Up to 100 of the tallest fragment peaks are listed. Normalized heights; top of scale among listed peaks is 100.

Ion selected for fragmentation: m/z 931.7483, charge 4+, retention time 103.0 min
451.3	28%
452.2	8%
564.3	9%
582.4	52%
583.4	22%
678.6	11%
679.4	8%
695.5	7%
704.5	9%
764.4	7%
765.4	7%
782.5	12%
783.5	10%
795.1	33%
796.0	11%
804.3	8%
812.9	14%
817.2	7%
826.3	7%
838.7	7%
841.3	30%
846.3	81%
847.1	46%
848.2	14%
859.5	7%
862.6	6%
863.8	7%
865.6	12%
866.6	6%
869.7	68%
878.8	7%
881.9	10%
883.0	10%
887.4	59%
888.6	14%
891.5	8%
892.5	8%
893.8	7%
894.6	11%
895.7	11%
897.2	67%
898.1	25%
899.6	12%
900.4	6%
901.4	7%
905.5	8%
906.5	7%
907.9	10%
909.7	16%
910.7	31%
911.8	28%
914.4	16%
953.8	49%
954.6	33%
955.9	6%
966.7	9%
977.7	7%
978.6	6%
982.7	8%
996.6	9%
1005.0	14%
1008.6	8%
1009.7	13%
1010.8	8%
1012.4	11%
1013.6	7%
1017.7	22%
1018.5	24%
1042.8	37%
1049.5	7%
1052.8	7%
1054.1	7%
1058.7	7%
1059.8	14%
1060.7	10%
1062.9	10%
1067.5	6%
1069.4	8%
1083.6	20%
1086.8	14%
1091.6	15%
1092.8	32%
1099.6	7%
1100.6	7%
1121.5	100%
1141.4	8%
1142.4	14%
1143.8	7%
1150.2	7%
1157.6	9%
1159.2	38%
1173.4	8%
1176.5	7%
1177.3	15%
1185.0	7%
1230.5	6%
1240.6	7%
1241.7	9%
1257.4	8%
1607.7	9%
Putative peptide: (+304.21)-IYM(+15.99)ANVENTSYWLQPSLQPSSVISIMK(+304.21) (confidence 85%)
Elemental formula: C156[13C]14H269N35[15N]4O49S2
Monoisotopic mass: 3722.9549 Da
Precursor mass error: +2.5 ppm
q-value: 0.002
From protein: E3 ubiquitin-protein ligase UBR4 (UBR4, Q5T4S7)
Location: 2241-2267
Organism: Homo sapiens
Residues whose order the peaks leave open: I1-V6, E7-Y11, P15-I23
Labelled peaks:
- y1, 451.3
- y1 isotope, 452.2
- y2-H2O or b2-NH3, 564.3
- y2, 582.4
- y2 isotope, 583.4
- y3, 695.5
- y4-H2O, 764.4
- y4, 782.5
- y13^2, 846.3
- b12^2, 897.2
- b13^2, 953.8
- y15^2, 966.7
- y6-NH3, 977.7
- b14-H2O^2, 1008.6
- b6, 1012.4
- b6 isotope, 1013.6
- b14^2, 1017.7
- y16^2, 1059.8

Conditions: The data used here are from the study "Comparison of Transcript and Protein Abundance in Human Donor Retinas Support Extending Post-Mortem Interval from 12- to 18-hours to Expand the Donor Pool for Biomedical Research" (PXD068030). The sample comes from Homo sapiens. Sample details: material: retina (macular punch inferior to fovea); mixed in multiplex: post-mortem interval 12 h and 18 h, 7 donors; fraction: high pH fraction 34% acetonitrile. The peptides come from proteins digested with trypsin. The spectra come from Orbitrap Eclipse, and fragmentation was by CID. Fragment m/z values are accurate only to about 0.5.